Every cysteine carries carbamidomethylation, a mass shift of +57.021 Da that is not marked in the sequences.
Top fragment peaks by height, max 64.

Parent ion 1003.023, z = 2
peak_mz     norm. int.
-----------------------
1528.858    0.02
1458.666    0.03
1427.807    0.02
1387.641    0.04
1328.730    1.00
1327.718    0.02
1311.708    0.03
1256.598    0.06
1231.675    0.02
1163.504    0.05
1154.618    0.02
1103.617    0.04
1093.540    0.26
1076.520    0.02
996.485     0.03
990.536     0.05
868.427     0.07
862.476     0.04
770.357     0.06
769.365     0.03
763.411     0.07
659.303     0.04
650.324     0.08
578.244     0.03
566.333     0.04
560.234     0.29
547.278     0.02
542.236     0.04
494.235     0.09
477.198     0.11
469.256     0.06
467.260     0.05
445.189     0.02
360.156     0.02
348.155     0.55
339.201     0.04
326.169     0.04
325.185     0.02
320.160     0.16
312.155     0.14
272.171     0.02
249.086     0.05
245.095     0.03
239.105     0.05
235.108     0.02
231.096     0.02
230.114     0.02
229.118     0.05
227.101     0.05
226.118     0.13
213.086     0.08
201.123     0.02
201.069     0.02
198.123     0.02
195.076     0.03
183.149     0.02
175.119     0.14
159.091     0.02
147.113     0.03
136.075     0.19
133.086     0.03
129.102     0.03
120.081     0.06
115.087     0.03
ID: [Formyl]-GYVETVPQLQVLGVGFDR [90%]
Mods: formylation on the N-terminus
Neutral mass: 2004.031 Da
Residues whose order the peaks leave open: G1-Y2, G13-V14, G15-D17
Fragment ions:
immonium F 120.081
immonium Y 136.075
y1 175.119
int. PQ-CO 198.123
int. TV 201.123
int. ET-H2O 213.086
int. PQ 226.118
int. VE 229.118
int. ET 231.096
b2 249.086
a3 320.160
int. VPQ 325.185
int. PQL 339.201
b3 348.155
int. PQLQ 467.260
b4 477.198
y4 494.235
b5-H2O 560.234
int. PQLQV 566.333
b5 578.244
y6 650.324
b6-H2O 659.303
y7 763.411
y8 862.476
y9 990.536
y10 1103.617
y11 1231.675
y12-NH3 1311.708
y12 1328.730
y13 1427.807
y14 1528.858

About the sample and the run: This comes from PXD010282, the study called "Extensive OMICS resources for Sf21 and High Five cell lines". The study's record names Spodoptera frugiperda and Trichoplusia ni. The sample: strain: Sf21; material: cells; extract: tryptic peptides, high pH reversed-phase prefractionated; method: MaxQuant Andromeda peak list, HCD FTMS. Digestion protease: trypsin. Processing: isotope clusters collapsed and converted to charge 1; other peaks left as measured.